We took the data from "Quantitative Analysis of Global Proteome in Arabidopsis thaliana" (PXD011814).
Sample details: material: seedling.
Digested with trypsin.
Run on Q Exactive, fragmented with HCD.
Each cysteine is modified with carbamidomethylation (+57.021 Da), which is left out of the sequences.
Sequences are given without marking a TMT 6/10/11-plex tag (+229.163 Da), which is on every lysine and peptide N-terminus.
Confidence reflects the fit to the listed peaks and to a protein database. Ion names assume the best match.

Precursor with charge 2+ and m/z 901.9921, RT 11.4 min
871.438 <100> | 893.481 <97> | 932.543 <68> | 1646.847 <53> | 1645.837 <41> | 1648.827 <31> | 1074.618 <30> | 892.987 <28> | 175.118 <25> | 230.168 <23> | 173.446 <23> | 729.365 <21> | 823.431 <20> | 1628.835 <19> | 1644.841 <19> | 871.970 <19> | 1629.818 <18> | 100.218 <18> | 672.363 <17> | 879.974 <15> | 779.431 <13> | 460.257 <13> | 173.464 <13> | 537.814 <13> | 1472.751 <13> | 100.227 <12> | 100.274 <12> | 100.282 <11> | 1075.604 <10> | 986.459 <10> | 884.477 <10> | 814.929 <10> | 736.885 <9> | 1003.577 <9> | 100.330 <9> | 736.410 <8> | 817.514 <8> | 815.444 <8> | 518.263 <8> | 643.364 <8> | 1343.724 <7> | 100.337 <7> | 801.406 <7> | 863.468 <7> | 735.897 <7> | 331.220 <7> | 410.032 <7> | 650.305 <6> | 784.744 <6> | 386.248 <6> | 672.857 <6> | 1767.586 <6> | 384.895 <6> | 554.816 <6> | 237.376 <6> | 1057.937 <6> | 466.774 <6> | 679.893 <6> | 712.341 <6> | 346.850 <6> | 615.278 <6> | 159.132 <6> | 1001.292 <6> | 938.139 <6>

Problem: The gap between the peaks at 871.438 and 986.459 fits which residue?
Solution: Spacing 115.021 -> aspartate (D), residue mass 115.027.

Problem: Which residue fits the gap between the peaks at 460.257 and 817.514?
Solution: Measured gap 357.257 versus residue mass 357.258: a match to lysine (K) with a TMT 6/10/11-plex tag.

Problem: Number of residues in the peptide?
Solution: It has 13 residues.

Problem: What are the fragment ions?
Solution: 175.118 is y1 +R | 518.263 is y5 | 729.365 is y7 +PN | 871.438 is y9 +AA | 986.459 is y10 +D | 1343.724 is y11 +K | 672.363 is y11^2 | 1472.751 is y12 +E | 736.885 is y12^2 | 331.220 is b1 +T | 460.257 is b2 +E | 817.514 is b3 +K | 932.543 is b4 +D | 1003.577 is b5 +A | 1074.618 is b6 +A | 537.814 is b6^2 | 643.364 is b8^2 +PN | 735.897 is b10^2 +AN | 779.431 is b11^2 +S | 1628.835 is b12 +A | 814.929 is b12^2 | 615.278 is y6-NH3 | 712.341 is y7-NH3 | 892.987 is prec-H2O^2 | 893.481 is prec-NH3^2 | 230.168 is cleaved tag

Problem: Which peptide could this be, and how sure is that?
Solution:
1. TEKDAAPNANSAR - confident

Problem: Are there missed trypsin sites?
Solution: Yes, 1: after K3.

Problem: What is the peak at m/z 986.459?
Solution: The ion y10 gives the peak at m/z 986.459; it corresponds to the last 10 residues (DAAPNANSAR), charge 1+.

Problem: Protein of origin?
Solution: Peroxidase 32 (PER32, Q9LHB9), residues 92 to 104; the same sequence is also encoded elsewhere (other genes: 3).